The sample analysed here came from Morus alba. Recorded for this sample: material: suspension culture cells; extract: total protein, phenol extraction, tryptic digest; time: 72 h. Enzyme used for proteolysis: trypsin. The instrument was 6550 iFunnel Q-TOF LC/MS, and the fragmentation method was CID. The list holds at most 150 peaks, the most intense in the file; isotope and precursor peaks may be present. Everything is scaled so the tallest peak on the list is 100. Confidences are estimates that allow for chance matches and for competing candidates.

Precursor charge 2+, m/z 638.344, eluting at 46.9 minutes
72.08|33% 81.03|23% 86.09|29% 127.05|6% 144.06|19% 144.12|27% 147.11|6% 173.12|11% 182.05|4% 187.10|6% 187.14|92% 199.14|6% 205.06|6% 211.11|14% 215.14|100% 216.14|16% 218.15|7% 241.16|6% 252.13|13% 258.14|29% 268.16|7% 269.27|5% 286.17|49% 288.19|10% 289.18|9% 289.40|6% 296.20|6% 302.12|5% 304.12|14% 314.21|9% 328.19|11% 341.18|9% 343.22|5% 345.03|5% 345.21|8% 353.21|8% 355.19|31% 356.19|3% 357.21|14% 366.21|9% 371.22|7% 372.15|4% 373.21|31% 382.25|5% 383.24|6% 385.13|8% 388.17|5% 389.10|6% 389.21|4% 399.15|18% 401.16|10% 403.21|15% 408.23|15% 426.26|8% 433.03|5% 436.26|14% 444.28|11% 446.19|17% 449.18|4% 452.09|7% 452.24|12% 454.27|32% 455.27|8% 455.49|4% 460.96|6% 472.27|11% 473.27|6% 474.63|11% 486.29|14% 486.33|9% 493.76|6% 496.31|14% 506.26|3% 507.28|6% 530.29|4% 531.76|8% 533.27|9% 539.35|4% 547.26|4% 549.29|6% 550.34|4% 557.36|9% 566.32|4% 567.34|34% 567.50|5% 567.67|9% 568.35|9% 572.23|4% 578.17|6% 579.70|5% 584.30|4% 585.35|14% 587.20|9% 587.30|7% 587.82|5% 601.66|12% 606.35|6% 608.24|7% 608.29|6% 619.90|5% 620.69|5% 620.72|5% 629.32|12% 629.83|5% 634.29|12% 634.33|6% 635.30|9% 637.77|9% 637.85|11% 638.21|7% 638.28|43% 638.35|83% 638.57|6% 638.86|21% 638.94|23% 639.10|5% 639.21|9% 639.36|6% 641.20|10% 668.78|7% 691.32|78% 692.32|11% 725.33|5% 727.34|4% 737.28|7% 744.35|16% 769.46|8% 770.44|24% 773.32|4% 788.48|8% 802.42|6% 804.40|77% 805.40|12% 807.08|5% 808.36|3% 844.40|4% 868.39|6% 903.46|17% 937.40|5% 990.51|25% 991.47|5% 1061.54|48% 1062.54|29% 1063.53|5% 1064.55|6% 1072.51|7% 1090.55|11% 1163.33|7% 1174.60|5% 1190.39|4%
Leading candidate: TLASVLGSEEAAK
ID confidence: 99%
Monoisotopic mass: 1274.6718 Da
Matched intensity: 45%
Bonds covered: 10 of 12
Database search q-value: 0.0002
Residues the ladder does not order: G7-S8
Interpreted peaks: b2 215.14, a2 187.14, y7 691.32, y8 804.40, b3 286.17, y11 1061.54, b6-H2O 567.34, imm. V 72.08, b5-H2O 454.27, b4-H2O 355.19, b4 373.21, ASV internal 258.14, y11 13C 1062.54, imm. L/I 86.09, y10 990.51, y9 903.46, b2 13C 216.14, SVLG internal 357.21, b6 585.35, y9++ 452.24, y7 13C 692.32, a5 444.28, b5 472.27, EEAA internal 401.16, y3 289.18, a4 345.21, b5-H2O 13C 455.27, y2 218.15, y1 147.11, precursor-NH3++ 629.83, y12++ 587.82, y5 547.26, b4-H2O 13C 356.19